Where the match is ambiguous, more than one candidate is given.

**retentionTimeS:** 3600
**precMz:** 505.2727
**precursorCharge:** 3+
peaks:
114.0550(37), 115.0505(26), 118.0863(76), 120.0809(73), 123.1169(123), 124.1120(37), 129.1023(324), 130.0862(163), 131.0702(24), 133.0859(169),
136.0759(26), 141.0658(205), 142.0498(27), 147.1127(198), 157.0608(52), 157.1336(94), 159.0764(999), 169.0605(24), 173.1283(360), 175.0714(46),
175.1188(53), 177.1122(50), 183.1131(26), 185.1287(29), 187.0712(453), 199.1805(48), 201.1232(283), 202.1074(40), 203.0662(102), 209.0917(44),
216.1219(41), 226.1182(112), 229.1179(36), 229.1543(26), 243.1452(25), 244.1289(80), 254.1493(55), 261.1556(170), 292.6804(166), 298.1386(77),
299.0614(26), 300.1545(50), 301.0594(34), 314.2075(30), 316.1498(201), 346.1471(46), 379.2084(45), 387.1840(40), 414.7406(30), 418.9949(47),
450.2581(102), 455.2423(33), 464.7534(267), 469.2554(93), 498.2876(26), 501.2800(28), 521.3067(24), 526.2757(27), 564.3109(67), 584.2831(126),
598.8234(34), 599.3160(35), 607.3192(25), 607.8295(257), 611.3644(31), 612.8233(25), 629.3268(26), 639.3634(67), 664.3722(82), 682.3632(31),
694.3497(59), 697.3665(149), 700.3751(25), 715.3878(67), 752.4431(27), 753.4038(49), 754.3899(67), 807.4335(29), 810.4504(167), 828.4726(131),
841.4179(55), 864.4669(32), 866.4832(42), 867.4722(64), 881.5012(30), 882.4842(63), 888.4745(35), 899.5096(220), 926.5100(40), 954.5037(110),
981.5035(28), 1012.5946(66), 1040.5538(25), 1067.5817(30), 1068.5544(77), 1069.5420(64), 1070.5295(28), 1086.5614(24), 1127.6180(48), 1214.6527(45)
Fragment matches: 147.1127: y1, 261.1556: y2, 521.3067: y4, 715.3878: y5, 828.4726: y6, 414.7406: y6^2+, 899.5096: y7, 450.2581: y7^2+, 1012.5946: y8, 1127.6180: y9, 564.3109: y9^2+, 1214.6527: y10, 607.8295: y10^2+, 664.3722: y11^2+, 187.0712: b2, 300.1545: b3, 387.1840: b4, 129.1023: y1-H2O, 130.0862: y1-NH3, 243.1452: y2-H2O, 244.1289: y2-NH3, 882.4842: y7-NH3, 498.2876: y8-NH3^2+, 598.8234: y10-H2O^2+, 599.3160: y10-NH3^2+, 169.0605: b2-H2O, 159.0764: a2, 157.1336: int. AL-CO, 173.1283: int. LS-CO, 175.0714: int. SD-CO, 183.1131: int. LS-H2O, 185.1287: int. AL, 201.1232: int. LS, 203.0662: int. SD, 229.1179: int. DL, 298.1386: int. LSD-H2O, 316.1498: int. LSD, 379.2084: int. ALH(cam), 455.2423: int. LH(cam)F, 526.2757: int. ALH(cam)F, 120.0809: imm(F)
Matches:
1) DALSDLALH(cam)FLNK, probability 90%
PTMs: carbamidomethylation on H9
Chemical formula: C68H108N18O21
Error: +1.7 ppm
Share of listed intensity explained: 59%
Bonds covered: 10 of 12
Protein: T-complex protein 1 subunit delta (CCT4, P50991)
Residues: 307-319
Measured neutral mass: 1512.796 Da
Residues whose order the peaks leave open: D1-A2, F10-L11

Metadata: The sample derives from Homo sapiens. Proteolysis: trypsin. The fragmentation method was HCD, and the measurements were made on Q Exactive.